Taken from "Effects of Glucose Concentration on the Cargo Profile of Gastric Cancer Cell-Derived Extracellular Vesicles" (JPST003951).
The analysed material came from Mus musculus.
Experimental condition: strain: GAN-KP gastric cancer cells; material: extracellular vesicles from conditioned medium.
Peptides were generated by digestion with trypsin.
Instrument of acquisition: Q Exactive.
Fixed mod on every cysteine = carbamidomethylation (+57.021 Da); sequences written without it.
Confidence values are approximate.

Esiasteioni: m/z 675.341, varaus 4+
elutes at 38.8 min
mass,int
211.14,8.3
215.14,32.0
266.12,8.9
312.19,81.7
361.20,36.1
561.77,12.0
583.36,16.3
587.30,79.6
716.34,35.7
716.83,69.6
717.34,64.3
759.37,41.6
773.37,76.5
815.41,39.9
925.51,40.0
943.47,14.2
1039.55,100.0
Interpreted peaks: 211.14 is internal LP, 266.12 is b2, 361.20 is y2, 587.30 is y4, 716.34 is y5, 716.83 is b13++, 773.37 is b14++, 815.41 is y6, 943.47 is y7
ID: HQNLPQEREGEGGLPLQVEPEWR
Chance of being right: 0.90
Runners-up: -
Molecular formula: C117H180N36O38
Intensity explained: 49%
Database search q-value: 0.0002
Protein: Putative helicase MOV-10 (Mov10, P23249)
Residues: 979-1001
Species: Mus musculus